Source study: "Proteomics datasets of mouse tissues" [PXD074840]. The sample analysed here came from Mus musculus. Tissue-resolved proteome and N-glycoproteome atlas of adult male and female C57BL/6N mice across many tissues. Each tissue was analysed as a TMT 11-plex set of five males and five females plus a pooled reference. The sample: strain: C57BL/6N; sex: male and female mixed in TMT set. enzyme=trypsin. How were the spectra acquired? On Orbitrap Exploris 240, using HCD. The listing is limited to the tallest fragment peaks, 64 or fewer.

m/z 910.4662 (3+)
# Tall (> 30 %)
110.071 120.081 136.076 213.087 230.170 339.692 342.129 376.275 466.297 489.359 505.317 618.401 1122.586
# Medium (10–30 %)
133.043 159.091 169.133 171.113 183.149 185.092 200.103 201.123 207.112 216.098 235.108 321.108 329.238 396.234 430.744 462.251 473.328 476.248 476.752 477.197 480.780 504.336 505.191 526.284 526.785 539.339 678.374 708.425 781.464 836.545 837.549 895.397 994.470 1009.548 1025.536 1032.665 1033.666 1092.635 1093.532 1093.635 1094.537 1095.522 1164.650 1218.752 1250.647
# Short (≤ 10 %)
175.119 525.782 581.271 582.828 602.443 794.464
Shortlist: {"SFAQFSQEIGLASLGAPDEYIEK[TMT6plex]": "90%"}
Formula: C121[13C]4H190N27[15N]O40
Matched intensity: 40%
Observed mass: 2728.377 Da
Stretches of unproven order: S1-F2, A3-F5, S6-L14, G15-A16, D18-E19
Explained peaks: 376.275 = y1+, 505.317 = y2+, 618.401 = y3+, 781.464 = y4+, 1025.536 = y6+, 1122.586 = y7+, 1250.647 = y9+, 235.108 = b2+, 581.271 = b5+, 207.112 = a2+, 342.129 = internal-PDE, 505.191 = internal-PDEY, 120.081 = imm(F), 136.076 = imm(Y), 230.170 = cleaved tag